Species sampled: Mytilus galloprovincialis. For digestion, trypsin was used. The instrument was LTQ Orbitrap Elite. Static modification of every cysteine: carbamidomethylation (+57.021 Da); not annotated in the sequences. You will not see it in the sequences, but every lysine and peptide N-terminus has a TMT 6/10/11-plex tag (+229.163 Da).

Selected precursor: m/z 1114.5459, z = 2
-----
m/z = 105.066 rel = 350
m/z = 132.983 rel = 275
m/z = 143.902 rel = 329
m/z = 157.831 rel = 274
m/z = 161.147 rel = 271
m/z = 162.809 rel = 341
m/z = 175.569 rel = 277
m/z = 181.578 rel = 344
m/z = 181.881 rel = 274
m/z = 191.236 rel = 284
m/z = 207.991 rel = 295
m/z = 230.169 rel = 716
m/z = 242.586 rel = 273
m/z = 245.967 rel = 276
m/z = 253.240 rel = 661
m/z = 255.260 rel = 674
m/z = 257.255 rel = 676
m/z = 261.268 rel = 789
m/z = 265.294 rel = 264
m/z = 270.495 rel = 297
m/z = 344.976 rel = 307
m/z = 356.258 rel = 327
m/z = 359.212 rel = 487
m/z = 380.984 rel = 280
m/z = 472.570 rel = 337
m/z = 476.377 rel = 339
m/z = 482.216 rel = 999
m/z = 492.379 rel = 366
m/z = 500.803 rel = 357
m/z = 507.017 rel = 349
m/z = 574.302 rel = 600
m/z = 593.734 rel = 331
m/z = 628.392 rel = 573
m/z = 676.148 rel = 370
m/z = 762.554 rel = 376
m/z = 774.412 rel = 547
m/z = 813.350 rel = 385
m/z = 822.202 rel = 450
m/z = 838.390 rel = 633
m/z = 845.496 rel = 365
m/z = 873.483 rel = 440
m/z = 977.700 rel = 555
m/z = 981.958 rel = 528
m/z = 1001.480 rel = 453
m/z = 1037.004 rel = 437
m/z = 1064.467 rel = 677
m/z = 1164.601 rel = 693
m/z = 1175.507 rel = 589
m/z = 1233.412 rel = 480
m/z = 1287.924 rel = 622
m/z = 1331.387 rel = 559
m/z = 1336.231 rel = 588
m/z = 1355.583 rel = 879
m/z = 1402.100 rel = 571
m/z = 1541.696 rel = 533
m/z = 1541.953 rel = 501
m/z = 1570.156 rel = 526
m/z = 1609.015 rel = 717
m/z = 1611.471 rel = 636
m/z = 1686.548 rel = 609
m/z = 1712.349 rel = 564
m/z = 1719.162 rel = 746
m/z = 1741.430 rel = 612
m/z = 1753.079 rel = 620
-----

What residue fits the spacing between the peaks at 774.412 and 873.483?
They sit 99.071 apart, and that matches valine (V) (residue mass 99.068).

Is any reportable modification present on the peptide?
No.

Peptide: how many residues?
Peptide length = 16 residues.

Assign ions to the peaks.
y3 482.216, y10 1355.583, cleaved tag 230.169, b8 1164.601, y8 1064.467, y6 838.390, b3 574.302, y9-NH3 1175.507, b5 774.412, y12 1541.696, b1 359.212, b6 873.483

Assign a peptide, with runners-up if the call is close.
ESQLSVYQPELQDFCR - near certain, 99%

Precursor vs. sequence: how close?
-0.4 ppm, based on a calculated m/z of 1114.5464.

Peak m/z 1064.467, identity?
Ion: y8. m/z: 1064.467. Corresponds to the last 8 residues (PELQDFCR), charge 1+.

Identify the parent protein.
Laminin, beta 1 (MGAL_10B068290, A0A8B6D042), residues 729 to 744.